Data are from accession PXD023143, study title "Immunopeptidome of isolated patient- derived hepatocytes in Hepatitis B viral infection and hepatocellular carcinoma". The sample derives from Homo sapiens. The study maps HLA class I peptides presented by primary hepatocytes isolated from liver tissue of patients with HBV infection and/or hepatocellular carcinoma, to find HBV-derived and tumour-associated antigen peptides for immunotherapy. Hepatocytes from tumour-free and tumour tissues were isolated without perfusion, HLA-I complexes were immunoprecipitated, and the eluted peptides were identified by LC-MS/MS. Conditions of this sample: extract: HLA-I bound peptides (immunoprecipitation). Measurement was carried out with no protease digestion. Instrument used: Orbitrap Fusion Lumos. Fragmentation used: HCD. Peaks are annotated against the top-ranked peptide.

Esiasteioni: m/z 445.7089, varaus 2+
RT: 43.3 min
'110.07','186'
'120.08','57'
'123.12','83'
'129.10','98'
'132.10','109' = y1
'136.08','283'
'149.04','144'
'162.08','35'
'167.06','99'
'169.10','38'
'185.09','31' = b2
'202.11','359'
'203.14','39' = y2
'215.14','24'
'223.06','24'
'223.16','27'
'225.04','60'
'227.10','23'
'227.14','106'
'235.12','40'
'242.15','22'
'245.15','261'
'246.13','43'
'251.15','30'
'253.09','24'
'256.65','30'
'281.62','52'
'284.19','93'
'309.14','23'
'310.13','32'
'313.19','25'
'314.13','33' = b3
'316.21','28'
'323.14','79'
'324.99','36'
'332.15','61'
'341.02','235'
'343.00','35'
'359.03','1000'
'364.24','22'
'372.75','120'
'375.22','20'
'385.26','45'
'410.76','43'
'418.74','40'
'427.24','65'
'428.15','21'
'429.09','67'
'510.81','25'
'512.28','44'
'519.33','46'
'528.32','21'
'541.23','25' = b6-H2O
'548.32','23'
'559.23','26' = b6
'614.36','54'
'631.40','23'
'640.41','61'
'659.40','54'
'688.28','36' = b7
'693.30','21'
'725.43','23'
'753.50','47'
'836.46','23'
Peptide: SPESSAEAL
Confidence in the match: 0.90
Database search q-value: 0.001
Neutral mass: 889.403 Da